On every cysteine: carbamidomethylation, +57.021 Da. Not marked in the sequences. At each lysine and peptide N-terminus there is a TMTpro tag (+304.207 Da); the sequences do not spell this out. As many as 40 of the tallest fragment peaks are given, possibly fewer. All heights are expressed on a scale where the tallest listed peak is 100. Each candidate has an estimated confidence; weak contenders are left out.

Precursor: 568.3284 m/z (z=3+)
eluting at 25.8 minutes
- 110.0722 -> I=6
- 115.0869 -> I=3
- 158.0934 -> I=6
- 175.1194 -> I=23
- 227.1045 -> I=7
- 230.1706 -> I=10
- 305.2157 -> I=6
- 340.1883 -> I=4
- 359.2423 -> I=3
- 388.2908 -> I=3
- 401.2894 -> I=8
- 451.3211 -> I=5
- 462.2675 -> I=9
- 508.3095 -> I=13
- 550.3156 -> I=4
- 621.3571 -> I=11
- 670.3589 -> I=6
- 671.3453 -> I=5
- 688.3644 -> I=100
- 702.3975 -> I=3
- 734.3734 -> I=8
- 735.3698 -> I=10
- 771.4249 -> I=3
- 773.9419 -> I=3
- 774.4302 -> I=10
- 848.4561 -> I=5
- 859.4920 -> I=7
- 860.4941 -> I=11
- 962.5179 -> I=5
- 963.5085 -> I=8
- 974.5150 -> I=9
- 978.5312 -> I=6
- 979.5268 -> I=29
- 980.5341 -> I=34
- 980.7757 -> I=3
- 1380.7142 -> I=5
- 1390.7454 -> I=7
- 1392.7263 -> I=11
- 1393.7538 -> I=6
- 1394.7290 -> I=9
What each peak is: 688.3644: y6, 175.1194: y1, 508.3095: b3(2+), 621.3571: b5(2+), 462.2675: y4, 227.1045: internal PE, 670.3589: y6-18, 158.0934: y1-17, 305.2157: cleaved tag, 340.1883: internal PEL
Sequence: KYDPELSSR (prob. 90%)
PTMs: only the fixed ones; Intensity explained: 43%; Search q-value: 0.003; From protein: Unconventional myosin-IXa (Myo9a, Q8C170); Organism: Mus musculus

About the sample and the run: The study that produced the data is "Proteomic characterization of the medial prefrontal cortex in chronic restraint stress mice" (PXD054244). In terms of species, the sample is from Mus musculus. Peptides were generated by digestion with trypsin. Spectra from Orbitrap Fusion Lumos.